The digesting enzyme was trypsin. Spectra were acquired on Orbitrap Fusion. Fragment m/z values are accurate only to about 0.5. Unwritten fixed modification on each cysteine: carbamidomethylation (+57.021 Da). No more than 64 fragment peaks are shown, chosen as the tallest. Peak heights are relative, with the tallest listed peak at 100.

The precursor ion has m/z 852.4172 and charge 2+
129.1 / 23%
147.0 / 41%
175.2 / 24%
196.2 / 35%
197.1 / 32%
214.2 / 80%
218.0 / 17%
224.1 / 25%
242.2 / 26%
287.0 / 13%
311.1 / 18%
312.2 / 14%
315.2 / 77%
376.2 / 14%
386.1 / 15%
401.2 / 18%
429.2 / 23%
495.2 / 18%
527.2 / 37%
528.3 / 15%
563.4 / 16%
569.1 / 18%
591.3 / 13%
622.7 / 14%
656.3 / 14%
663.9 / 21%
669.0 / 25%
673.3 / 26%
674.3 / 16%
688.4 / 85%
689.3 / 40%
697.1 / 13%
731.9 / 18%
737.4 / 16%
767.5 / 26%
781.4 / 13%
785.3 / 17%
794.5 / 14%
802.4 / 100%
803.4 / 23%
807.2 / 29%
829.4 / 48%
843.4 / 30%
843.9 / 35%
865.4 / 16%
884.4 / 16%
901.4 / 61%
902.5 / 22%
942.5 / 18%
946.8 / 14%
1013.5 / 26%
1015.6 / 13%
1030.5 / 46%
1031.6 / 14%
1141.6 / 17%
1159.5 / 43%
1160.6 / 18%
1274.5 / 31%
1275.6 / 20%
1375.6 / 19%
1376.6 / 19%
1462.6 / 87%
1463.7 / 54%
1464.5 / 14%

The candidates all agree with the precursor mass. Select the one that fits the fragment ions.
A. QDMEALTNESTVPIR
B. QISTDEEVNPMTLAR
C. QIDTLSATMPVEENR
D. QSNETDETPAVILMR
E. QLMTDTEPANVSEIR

It is B, QISTDEEVNPMTLAR. Per candidate, the matched b and y ions number 3 for A, 13 for B, 5 for C, 1 for D and 4 for E.

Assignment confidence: 99%
Fragment annotation: 175.2 [y1], 214.2 [a2], 224.1 [b2-H2O], 242.2 [b2], 311.1 [b3-H2O], 527.2 [b5-H2O], 528.3 [b5-H2O 13C], 591.3 [y5], 656.3 [b6-H2O], 674.3 [b6], 688.4 [y6], 689.3 [y6 13C], 731.9 [y13(2+)], 785.3 [b7-H2O], 802.4 [y7], 843.4 [precursor-H2O(2+)], 884.4 [b8-H2O or y8-NH3], 901.4 [y8], 902.5 [y8 13C], 1013.5 [y9-NH3], 1030.5 [y9], 1031.6 [y9 13C], 1141.6 [y10-H2O], 1159.5 [y10], 1160.6 [y10 13C], 1274.5 [y11], 1275.6 [y11 13C], 1375.6 [y12], 1376.6 [y12 13C], 1462.6 [y13], 1463.7 [y13 13C]